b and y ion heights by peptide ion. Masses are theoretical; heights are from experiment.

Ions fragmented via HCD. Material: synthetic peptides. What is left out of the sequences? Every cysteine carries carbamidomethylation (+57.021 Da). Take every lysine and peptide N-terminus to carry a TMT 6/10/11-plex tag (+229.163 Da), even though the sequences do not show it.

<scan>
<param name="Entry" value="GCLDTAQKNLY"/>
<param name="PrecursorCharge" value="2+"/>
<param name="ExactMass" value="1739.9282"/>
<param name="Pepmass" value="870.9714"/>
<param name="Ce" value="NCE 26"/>
<mz_values>287.192 447.222 560.306 666.871 675.333 723.892 776.381 780.434 847.418 894.525 965.562 975.477 1066.609 1181.636 1294.720 1454.751</mz_values>
<intensity_values>5 11 9 32 65 68 8 100 12 11 14 12 58 16 7 7</intensity_values>
<annotation>"b1" "b2" "b3" "b8++" "b4" "b9++" "b5" "b10++" "b6" "y5" "y6" "b7" "y7" "y8" "y9" "y10"</annotation>
</scan>

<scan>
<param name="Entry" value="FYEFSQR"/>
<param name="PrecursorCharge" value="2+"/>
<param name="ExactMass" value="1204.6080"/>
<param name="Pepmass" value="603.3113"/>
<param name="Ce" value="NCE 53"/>
<mz_values>175.119 303.178 377.239 390.210 537.278 540.302 666.321 669.345 816.413 829.384</mz_values>
<intensity_values>92 10 100 7 9 38 1 26 1 1</intensity_values>
<annotation>"y1" "y2" "b1" "y3" "y4" "b2" "y5" "b3" "b4" "y6"</annotation>
</scan>

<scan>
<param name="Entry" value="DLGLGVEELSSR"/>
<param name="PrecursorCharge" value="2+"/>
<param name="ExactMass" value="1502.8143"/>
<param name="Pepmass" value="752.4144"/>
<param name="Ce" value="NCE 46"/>
<mz_values>175.119 262.151 345.197 349.183 458.281 462.267 515.303 591.310 628.387 685.408 720.352 784.477 819.421 876.442 913.519 989.526 1042.562 1046.548 1159.632</mz_values>
<intensity_values>46 12 100 10 21 25 50 15 24 73 4 19 2 6 15 2 5 5 12</intensity_values>
<annotation>"y1" "y2" "b1" "y3" "b2" "y4" "b3" "y5" "b4" "b5" "y6" "b6" "y7" "y8" "b7" "y9" "b8" "y10" "y11"</annotation>
</scan>

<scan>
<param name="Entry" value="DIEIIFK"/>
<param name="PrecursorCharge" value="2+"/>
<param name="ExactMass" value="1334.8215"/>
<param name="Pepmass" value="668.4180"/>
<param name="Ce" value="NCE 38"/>
<mz_values>345.197 376.276 458.281 523.344 587.324 636.428 700.408 749.512 813.492 878.555 960.560 991.639</mz_values>
<intensity_values>85 58 30 68 100 54 73 30 50 25 13 16</intensity_values>
<annotation>"b1" "y1" "b2" "y2" "b3" "y3" "b4" "y4" "b5" "y5" "b6" "y6"</annotation>
</scan>

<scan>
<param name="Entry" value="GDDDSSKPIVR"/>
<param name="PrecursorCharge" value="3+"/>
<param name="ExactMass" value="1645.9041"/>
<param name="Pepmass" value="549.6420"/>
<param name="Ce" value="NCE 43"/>
<mz_values>175.119 274.187 287.192 387.271 402.219 421.295 464.811 484.324 508.327 517.246 565.840 582.301 623.354 630.827 632.273 687.369 719.305 806.337</mz_values>
<intensity_values>100 8 6 3 27 4 2 35 52 43 21 83 15 11 63 11 11 10</intensity_values>
<annotation>"y1" "y2" "b1" "y3" "b2" "y5++" "y6++" "y4" "y7++" "b3" "y8++" "b7++" "y9++" "b8++" "b4" "b9++" "b5" "b6"</annotation>
</scan>

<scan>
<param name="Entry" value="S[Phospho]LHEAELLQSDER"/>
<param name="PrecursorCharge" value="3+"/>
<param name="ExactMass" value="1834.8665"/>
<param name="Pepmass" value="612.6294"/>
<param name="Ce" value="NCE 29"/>
<mz_values>175.119 304.162 317.643 324.159 374.185 388.681 397.169 419.188 424.199 430.727 488.721 506.221 545.263 601.805 634.279 647.312 663.818 665.834 747.363 766.863 776.354 847.391 860.447 976.434 989.490 1060.527 1089.518 1189.570</mz_values>
<intensity_values>8 40 1 29 2 42 3 3 34 2 100 17 40 7 36 6 1 3 28 1 2 1 15 3 10 9 1 3</intensity_values>
<annotation>"y1" "y2" "y5++" "b3++" "y6++" "b4++" "b1" "y3" "b5++" "y7++" "b6++" "y4" "b7++" "b8++" "y5" "b3" "y11++" "b9++" "y6" "b11++" "b4" "b5" "y7" "b6" "y8" "y9" "b7" "y10"</annotation>
</scan>

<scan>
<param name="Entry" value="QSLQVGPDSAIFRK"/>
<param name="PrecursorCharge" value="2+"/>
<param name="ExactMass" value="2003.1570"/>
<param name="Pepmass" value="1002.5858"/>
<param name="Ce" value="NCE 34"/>
<mz_values>358.229 376.276 445.261 558.345 610.353 659.888 679.445 686.403 785.472 814.952 823.975 842.493 950.598 1054.573 1065.625 1162.678 1219.700 1318.768 1446.827 1646.943</mz_values>
<intensity_values>58 89 56 45 9 7 6 99 61 17 59 19 100 43 6 15 54 16 9 10</intensity_values>
<annotation>"b1" "y1" "b2" "b3" "y9++" "y10++" "y3" "b4" "b5" "b13++" "y13++" "b6" "y6" "b8" "y7" "y8" "y9" "y10" "y11" "y13"</annotation>
</scan>

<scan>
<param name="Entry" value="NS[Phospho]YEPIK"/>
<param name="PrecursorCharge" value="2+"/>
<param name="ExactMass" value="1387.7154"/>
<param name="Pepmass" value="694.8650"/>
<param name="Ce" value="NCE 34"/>
<mz_values>344.213 376.276 489.360 511.211 586.413 715.455 803.317 878.518 1013.454</mz_values>
<intensity_values>38 50 4 8 100 15 17 23 3</intensity_values>
<annotation>"b1" "y1" "y2" "b2" "y3" "y4" "b4" "y5" "b6"</annotation>
</scan>

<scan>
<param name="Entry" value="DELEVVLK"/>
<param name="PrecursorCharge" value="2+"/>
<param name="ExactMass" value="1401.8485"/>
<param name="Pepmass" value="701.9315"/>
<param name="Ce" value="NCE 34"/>
<mz_values>345.197 376.276 474.240 489.360 587.324 588.428 687.497 716.366 815.435 914.503 929.623 1027.587 1058.666</mz_values>
<intensity_values>61 88 81 84 47 59 42 100 85 74 44 33 30</intensity_values>
<annotation>"b1" "y1" "b2" "y2" "b3" "y3" "y4" "b4" "b5" "b6" "y6" "b7" "y7"</annotation>
</scan>